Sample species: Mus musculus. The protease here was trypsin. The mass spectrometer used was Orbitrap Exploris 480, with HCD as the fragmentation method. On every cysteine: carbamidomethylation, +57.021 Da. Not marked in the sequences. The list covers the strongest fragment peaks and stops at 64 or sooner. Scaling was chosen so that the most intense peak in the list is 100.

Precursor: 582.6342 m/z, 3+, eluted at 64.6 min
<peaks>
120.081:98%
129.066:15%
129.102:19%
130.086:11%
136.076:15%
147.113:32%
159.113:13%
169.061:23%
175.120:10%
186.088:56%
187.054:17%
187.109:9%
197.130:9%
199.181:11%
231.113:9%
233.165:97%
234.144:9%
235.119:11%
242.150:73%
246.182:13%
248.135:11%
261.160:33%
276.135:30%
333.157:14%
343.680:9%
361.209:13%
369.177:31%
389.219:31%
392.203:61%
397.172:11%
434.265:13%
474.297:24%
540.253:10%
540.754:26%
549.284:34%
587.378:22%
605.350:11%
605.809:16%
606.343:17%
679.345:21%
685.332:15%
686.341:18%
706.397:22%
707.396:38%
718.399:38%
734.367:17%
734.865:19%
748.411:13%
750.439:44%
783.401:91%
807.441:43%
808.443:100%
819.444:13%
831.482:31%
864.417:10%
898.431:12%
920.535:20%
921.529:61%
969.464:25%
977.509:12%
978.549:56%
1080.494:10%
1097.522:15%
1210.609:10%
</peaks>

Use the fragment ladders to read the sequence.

At charge 3+, a precursor m/z of 582.6342 gives a neutral mass of 1744.881 Da.

For the y series, read from the C-terminus and start from water plus a proton (19.018):
y1 147.113: +128.095 = K
y2 234.144: +87.031 = S
y4 434.265: +200.121 = a gap that may be L/I + S, or T + V (this step gives no order)
y5 549.284: +115.019 = possibly D
y6 686.341: +137.057 = H
y7 783.401: +97.060 = P
y8 898.431: +115.030 = D
y9 969.464: +71.033 = A
y10 1097.522: +128.058 = Q
y11 1210.609: +113.087 = L/I
How far from the last y ion to MH+? 535.28 = residues not identified by this step

With a proton (1.007) as the starting point, the b ladder from the N-terminus reads:
b2 261.160: +260.153 = a gap that may be F + L/I (this step gives no order)
b3 389.219: +128.059 = Q

b 389.219 plus y 1210.609 differs from the neutral mass plus two protons by 147.07 = F

What the steps support is [260.153]QFLQADPH[115.019][200.121]SK; they leave the rest open. L is written for L/I.

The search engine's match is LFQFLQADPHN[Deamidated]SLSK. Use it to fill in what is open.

260.153: LF, 260.152 by calculation
115.019: N[Deamidated], 115.027 by calculation
200.121: SL, 200.116 by calculation
The whole peptide comes to 1744.878 Da, against 1744.881 measured.

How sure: 98%
Labelled peaks: 120.081 is immonium F, 233.165 is a2+, 783.401 is y7+, 242.150 is internal LQ, 392.203 is y7++, 549.284 is y5+, 261.160 is b2+, 147.113 is y1+, 389.219 is b3+, 276.135 is internal FQ, 540.754 is y10-NH3++, 969.464 is y9+, 679.345 is y12++, 734.865 is y13-NH3++, 129.102 is y1-H2O+, 686.341 is y6+, 734.367 is y13-H2O++, 605.809 is y11++, 1097.522 is y10+, 434.265 is y4+, 898.431 is y8+, 130.086 is y1-NH3+, 235.119 is internal PH, 540.253 is y10-H2O++, 1080.494 is y10-NH3+, 1210.609 is y11+, 343.680 is y6++, 234.144 is y2+